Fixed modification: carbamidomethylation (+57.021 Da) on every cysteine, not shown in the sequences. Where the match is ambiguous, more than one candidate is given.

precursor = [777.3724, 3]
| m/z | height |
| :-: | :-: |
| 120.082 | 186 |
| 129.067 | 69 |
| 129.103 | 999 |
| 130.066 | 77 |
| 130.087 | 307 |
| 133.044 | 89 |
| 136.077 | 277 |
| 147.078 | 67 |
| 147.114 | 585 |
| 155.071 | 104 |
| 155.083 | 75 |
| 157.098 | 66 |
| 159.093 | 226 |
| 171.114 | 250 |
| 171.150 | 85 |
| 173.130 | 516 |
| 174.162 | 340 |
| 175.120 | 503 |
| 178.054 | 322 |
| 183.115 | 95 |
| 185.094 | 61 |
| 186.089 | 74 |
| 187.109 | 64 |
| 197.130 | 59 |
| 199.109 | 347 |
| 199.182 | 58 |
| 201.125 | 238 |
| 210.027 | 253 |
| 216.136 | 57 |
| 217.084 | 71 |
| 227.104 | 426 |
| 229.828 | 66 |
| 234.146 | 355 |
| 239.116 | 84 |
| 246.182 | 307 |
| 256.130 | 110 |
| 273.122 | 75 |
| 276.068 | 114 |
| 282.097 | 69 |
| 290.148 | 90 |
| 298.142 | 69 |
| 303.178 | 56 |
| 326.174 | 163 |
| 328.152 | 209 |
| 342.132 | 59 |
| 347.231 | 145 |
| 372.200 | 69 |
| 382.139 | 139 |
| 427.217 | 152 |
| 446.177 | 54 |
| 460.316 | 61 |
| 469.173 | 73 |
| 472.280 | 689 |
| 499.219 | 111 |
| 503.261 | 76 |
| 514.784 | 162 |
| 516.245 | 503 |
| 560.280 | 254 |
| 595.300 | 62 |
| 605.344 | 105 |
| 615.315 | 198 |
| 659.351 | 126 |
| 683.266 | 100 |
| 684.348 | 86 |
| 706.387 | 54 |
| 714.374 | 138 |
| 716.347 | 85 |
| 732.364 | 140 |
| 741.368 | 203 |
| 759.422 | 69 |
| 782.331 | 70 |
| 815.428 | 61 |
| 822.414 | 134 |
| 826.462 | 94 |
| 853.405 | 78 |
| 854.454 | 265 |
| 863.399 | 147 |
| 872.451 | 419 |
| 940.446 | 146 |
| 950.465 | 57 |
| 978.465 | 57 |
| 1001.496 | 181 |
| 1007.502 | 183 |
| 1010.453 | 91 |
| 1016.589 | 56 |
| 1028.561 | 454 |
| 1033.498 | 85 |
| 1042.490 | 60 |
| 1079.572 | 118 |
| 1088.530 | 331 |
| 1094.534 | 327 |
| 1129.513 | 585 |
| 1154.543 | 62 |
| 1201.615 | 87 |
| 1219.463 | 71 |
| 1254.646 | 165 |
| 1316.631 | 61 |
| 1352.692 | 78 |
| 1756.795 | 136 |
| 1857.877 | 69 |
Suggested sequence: SRQPSGAGLCDISEGTVVPEDR - 99%
Mods: only the fixed ones | Calculated monoisotopic mass: 2329.0968 Da | Explained intensity: 25% | Measured neutral mass: 2329.095 Da | Order not fixed by the main ion series: S1-Q3, P4-A7, T16-V17, P19-E20
Annotated peaks: 175.120 (y1), 290.148 (y2), 516.245 (y4), 615.315 (y5), 815.428 (y7), 872.451 (y8), 1001.496 (y9), 1088.530 (y10), 1201.615 (y11), 1316.631 (y12), 372.200 (b3), 684.348 (b7), 741.368 (b8), 854.454 (b9), 1129.513 (b11), 273.122 (y2-NH3), 499.219 (y4-NH3), 595.300 (b6-H2O), 826.462 (a9), 186.089 (GAG internal), 326.174 (VPE internal), 342.132 (PED internal), 446.177 (GLCD internal), 133.044 (Imm-C(cam))

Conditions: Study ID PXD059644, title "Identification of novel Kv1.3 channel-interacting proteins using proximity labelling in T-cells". Sample species: Homo sapiens. Experimental condition: strain: Jurkat clone E6-1; material: cells; medium: RPMI-1640 with 10% FBS. Digestion: trypsin. Run on Q Exactive. Where isotope peaks gave a fragment's charge, it was converted to its singly charged m/z.